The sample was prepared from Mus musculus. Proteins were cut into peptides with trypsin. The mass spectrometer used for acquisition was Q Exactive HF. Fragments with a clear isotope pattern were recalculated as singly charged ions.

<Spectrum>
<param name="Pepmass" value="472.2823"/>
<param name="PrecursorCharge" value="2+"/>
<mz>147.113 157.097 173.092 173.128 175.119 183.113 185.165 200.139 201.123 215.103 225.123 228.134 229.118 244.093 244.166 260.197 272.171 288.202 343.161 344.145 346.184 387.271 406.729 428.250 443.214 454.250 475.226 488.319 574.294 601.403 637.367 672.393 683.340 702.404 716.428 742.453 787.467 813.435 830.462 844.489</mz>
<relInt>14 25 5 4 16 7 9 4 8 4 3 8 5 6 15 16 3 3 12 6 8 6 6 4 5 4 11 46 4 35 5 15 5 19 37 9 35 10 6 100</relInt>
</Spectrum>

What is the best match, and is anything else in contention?
- VGADITVLR, firm

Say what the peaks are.
b2 157.097, internal TV-28 173.128, y1 175.119, internal TV-18 183.113, a3 200.139, internal TV 201.123, b3 228.134, internal DI 229.118, internal GAD 244.093, y2 288.202, b4 343.161, y3 387.271, y4 488.319, y5 601.403, y6 716.428, y7 787.467, y8 844.489